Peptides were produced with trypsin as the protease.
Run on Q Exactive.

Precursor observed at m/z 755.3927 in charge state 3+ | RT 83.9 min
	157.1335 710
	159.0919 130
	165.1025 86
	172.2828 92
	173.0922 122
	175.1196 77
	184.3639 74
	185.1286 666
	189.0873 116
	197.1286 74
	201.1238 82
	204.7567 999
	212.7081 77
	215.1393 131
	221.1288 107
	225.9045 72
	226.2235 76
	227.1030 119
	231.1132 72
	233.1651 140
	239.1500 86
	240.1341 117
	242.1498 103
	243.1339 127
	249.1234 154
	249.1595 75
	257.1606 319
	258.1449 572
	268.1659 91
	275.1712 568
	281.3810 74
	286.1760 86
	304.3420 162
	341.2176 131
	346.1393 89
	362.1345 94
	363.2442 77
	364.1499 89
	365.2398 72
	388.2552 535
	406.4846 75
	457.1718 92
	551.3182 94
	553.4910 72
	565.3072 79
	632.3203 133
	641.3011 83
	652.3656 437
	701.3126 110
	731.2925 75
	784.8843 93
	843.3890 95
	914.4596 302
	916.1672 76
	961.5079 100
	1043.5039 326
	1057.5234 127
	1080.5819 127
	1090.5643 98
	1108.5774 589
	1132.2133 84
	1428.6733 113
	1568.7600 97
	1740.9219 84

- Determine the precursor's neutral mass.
  Evaluating 3 × (m/z − 1.00728) gives 2263.156 Da.

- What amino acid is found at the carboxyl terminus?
  Residue: lysine (K).

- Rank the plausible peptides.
  * IATATRPYSFIEFDTYIQK (confident)

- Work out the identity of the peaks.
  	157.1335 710 a2
	159.0919 130 ?
	165.1025 86 ?
	172.2828 92 ?
	173.0922 122 int AT
	175.1196 77 ?
	184.3639 74 ?
	185.1286 666 b2
	189.0873 116 ?
	197.1286 74 ?
	201.1238 82 ?
	204.7567 999 ?
	212.7081 77 ?
	215.1393 131 int IE-28
	221.1288 107 ?
	225.9045 72 ?
	226.2235 76 ?
	227.1030 119 ?
	231.1132 72 ?
	233.1651 140 ?
	239.1500 86 ?
	240.1341 117 ?
	242.1498 103 int IQ
	243.1339 127 int IE
	249.1234 154 ?
	249.1595 75 ?
	257.1606 319 y2-18
	258.1449 572 y2-17
	268.1659 91 b3-18
	275.1712 568 y2
	281.3810 74 ?
	286.1760 86 b3
	304.3420 162 ?
	341.2176 131 ?
	346.1393 89 int FDT-18
	362.1345 94 ?
	363.2442 77 ?
	364.1499 89 int FDT
	365.2398 72 ?
	388.2552 535 y3
	406.4846 75 ?
	457.1718 92 ?
	551.3182 94 y4
	553.4910 72 ?
	565.3072 79 ?
	632.3203 133 ?
	641.3011 83 ?
	652.3656 437 y5
	701.3126 110 ?
	731.2925 75 ?
	784.8843 93 ?
	843.3890 95 ?
	914.4596 302 y7
	916.1672 76 ?
	961.5079 100 b9
	1043.5039 326 y8
	1057.5234 127 ?
	1080.5819 127 a10
	1090.5643 98 b10-18
	1108.5774 589 b10
	1132.2133 84 ?
	1428.6733 113 ?
	1568.7600 97 ?
	1740.9219 84 ?